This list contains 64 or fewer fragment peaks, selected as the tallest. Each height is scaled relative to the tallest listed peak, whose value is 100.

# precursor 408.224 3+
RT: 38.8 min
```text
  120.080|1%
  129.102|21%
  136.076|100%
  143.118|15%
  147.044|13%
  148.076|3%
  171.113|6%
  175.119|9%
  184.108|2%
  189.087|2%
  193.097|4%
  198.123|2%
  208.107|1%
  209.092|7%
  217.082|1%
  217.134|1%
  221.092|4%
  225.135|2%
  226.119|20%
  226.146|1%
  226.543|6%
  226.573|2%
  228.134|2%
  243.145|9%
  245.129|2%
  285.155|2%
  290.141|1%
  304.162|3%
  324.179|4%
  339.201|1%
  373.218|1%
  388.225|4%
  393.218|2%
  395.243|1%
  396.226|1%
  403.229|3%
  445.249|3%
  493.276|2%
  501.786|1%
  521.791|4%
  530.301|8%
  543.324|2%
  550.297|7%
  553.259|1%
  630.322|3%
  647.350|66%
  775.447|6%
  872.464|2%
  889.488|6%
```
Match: YGLNKPFVER, probability 99%
Modified residues: none | Molecular formula: C57H87N15O15 | Calculated mass: 1221.6506 Da | Explained intensity: 75% | Cleavages seen: 9 of 9 | Source protein: ABC transporter permease (CBS1_10000, A0ABX5QU59) | Position in protein: 60-69 | Protein's organism: Fervidobacterium changbaicum
Ion assignments: 120.080 = imm. F | 136.076 = imm. Y | 143.118 = internal GL-CO | 171.113 = internal GL | 175.119 = y1 | 193.097 = a2 | 217.134 = internal PF-CO | 221.092 = b2 | 228.134 = internal LN | 243.145 = internal NK | 245.129 = internal PF | 285.155 = internal GLN | 304.162 = y2 | 324.179 = y5++ | 388.225 = y6++ | 403.229 = y3 | 445.249 = y7++ | 493.276 = y8-NH3++ | 501.786 = y8++ | 521.791 = y9-NH3++ | 530.301 = y9++ | 550.297 = y4 | 630.322 = y5-NH3 | 647.350 = y5 | 775.447 = y6 | 872.464 = y7-NH3 | 889.488 = y7

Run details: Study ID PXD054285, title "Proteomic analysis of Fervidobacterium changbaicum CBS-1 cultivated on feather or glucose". The origin of the sample is Fervidobacterium changbaicum. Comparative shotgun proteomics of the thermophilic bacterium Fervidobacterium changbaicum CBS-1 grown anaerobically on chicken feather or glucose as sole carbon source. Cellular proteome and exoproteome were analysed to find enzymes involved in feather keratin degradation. The sample: strain: CBS-1; genome: CP026721. The protease here was trypsin. Tandem mass spectra were obtained on Orbitrap Exploris 480.